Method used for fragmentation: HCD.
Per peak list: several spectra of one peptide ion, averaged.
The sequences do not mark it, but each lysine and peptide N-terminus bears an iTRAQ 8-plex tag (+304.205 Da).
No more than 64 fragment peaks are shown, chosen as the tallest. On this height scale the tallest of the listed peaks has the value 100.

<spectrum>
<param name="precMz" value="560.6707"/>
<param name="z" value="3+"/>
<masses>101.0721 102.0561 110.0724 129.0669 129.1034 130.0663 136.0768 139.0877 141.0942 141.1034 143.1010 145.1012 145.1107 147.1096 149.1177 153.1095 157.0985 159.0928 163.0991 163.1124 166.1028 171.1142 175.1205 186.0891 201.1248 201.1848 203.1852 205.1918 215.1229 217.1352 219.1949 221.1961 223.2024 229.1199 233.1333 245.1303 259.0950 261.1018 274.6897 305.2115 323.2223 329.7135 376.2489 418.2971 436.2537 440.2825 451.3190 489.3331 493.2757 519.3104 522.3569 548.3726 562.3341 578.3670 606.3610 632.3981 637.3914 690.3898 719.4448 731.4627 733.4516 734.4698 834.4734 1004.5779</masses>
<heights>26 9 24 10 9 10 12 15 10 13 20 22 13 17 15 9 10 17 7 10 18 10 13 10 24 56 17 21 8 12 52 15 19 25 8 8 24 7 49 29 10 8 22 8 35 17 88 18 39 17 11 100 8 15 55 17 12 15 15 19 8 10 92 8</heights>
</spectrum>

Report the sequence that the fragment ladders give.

Converting the precursor at m/z 560.6707 (3+) to neutral mass gives 1678.990 Da.

y series (read from the C-terminus; start 19.018, water plus a proton):
y1 451.3190: +432.3012 = K(+304.21)
y2 548.3726: +97.0536 = P
y4 733.4516: +185.0790 = a mass that would fit A + N, or G + Q
Gap between the last y ion and the whole peptide (MH+): 946.55 = residues not identified by this step

b series, read from the N-terminus, beginning at a proton (1.007):
b1 436.2537: +435.2464 = M with the terminal +304.21
b2 493.2757: +57.0220 = G
b3 606.3610: +113.0853 = L/I
b4 719.4448: +113.0838 = L/I
b5 834.4734: +115.0286 = D
b7 1004.5779: +170.1045 = a mass that would fit A + V, or G + L/I
From the last b ion to the whole peptide (MH+, less water): 657.41 = residues not identified by this step

Given the precursor mass, the b ion at 834.4734 and the y ion at 733.4516 break bonds that are 113.08 apart: L/I
Given the precursor mass, the b ion at 1004.5779 and the y ion at 733.4516 break bonds that are 57.02 apart: G
Given the precursor mass, the b ion at 1004.5779 and the y ion at 548.3726 break bonds that are 128.05 apart: Q

This spectrum was matched to MGLLDIGQPK, which has a computed mass of 1678.990 Da. The masses do not tell L from I, so that choice is not read from the ladders.

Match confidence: 99%
Assignments:
101.0721 → immonium Q
274.6897 → y2^2
305.2115 → tag ion
436.2537 → b1
451.3190 → y1
493.2757 → b2
548.3726 → y2
578.3670 → a3
606.3610 → b3
719.4448 → b4
733.4516 → y4
834.4734 → b5
1004.5779 → b7